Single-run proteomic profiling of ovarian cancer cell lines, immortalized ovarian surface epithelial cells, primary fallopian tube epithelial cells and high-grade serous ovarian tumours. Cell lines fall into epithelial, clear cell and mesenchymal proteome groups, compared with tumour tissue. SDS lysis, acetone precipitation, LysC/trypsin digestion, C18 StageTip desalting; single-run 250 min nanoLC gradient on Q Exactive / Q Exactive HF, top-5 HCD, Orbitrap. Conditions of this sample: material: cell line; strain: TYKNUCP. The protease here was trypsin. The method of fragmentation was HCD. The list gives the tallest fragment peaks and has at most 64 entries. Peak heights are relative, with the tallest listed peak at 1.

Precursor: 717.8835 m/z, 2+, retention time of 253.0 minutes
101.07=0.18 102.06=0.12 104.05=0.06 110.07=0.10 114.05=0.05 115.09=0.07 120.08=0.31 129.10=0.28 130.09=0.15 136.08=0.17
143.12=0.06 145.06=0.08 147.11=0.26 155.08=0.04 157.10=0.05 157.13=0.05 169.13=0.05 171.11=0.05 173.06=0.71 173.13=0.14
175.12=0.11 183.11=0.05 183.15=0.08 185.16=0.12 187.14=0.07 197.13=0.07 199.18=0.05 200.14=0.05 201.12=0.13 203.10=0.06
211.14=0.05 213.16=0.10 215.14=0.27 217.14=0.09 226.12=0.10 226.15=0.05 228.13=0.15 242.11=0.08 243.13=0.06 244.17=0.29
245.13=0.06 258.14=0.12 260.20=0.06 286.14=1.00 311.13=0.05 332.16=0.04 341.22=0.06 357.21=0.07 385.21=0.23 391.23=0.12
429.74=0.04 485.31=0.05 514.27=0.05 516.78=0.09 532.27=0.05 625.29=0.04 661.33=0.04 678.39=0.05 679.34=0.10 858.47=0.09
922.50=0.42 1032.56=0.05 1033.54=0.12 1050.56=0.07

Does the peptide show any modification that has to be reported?
Reportable modification: yes; carbamylation on the N-terminus.

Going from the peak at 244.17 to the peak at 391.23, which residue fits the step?
The match is phenylalanine (F): gap 147.06, residue mass 147.07.

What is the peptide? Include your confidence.
(carb)-ELVQPFSSLFPK - 0.99

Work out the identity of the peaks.
- imm Q, 101.07
- imm E, 102.06
- imm F, 120.08
- y1-H2O, 129.10
- y1-NH3, 130.09
- a1, 145.06
- y1, 147.11
- b1, 173.06
- int. SL-CO, 173.13
- int. SL-H2O, 183.11
- int. LV-CO, 185.16
- int. VQ-CO, 200.14
- int. SL, 201.12
- int. LV, 213.16
- int. PF-CO, 217.14
- int. QP, 226.12
- y2-H2O, 226.15
- int. VQ, 228.13
- y2, 244.17
- int. PF, 245.13
- a2, 258.14
- b2, 286.14
- int. PFS, 332.16
- int. LVQ, 341.22
- a3, 357.21
- b3, 385.21
- y3, 391.23
- y9-H2O++, 516.78
- int. PFSSL, 532.27
- y6, 678.39
- int. PFSSLF, 679.34
- y8, 922.50
- y9-H2O, 1032.56
- y9-NH3, 1033.54
- y9, 1050.56

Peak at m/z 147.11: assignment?
That's y1 at m/z 147.11, in other words the last residue (K), charge 1+.

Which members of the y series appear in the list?
y1, y2, y3, y6, y8 and y9.